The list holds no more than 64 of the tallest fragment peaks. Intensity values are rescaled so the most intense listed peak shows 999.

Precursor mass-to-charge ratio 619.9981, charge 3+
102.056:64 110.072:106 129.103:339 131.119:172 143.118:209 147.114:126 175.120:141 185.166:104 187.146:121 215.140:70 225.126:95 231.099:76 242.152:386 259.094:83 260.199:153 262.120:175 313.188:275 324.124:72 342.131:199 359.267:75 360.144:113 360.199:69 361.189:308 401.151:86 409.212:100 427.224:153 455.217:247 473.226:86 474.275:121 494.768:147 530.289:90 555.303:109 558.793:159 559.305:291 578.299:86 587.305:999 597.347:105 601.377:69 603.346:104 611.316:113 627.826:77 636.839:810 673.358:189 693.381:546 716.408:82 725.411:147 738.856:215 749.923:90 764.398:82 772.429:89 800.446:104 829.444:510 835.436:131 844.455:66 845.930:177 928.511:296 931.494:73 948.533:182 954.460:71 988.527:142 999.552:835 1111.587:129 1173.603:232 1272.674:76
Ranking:
#1 EETIIVGGAGSQDKINAR (0.99)
PTMs: none; Theoretical neutral mass: 1856.9592 Da; Precursor mass error: +7.1 ppm; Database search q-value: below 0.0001; Neutral mass: 1856.972 Da; Order not shown by the fragments: K14-I15, N16-A17
Assigned peaks:
102.056 64 a1
110.072 106 none
129.103 339 none
131.119 172 none
143.118 209 none
147.114 126 none
175.120 141 y1
185.166 104 none
187.146 121 TI-CO internal
215.140 70 TI internal
225.126 95 none
231.099 76 a2
242.152 386 none
259.094 83 b2
260.199 153 none
262.120 175 none
313.188 275 none
324.124 72 none
342.131 199 b3-H2O
359.267 75 none
360.144 113 b3
360.199 69 y3
361.189 308 none
401.151 86 none
409.212 100 none
427.224 153 none
455.217 247 b4-H2O
473.226 86 b4
474.275 121 none
494.768 147 y9++
530.289 90 y10++
555.303 109 none
558.793 159 y11++
559.305 291 none
578.299 86 y12-H2O++
587.305 999 y12++
597.347 105 none
601.377 69 y5
603.346 104 none
611.316 113 none
627.826 77 y13-H2O++
636.839 810 y13++
673.358 189 none
693.381 546 y14++
716.408 82 y6
725.411 147 none
738.856 215 none
749.923 90 y15++
764.398 82 none
772.429 89 none
800.446 104 y16++
829.444 510 none
835.436 131 none
844.455 66 y7
845.930 177 none
928.511 296 none
931.494 73 y8
948.533 182 none
954.460 71 none
988.527 142 y9
999.552 835 none
1111.587 129 none
1173.603 232 y12
1272.674 76 y13
Probable co-eluting peptide: LQAVGVNPVDTK [z=2] - y1 147.114, b2 242.152, b3 313.188, y6 673.358, y7 772.429, y8 829.444, y9 928.511, y10 999.552

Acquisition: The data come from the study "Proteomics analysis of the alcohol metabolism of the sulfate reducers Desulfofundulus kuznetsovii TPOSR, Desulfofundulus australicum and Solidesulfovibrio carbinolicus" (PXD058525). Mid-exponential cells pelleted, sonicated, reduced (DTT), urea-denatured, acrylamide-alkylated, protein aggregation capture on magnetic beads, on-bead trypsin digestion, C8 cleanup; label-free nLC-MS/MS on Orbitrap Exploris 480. The sample: material: cells; genotype: wild type; treatment: electron donor: methanol; dose: 20 mM; medium: sulfate basal medium with cobalt and vitamin B12; time: mid-exponential phase. Protein cleavage by trypsin. Run on Orbitrap Exploris 480, fragmented with HCD.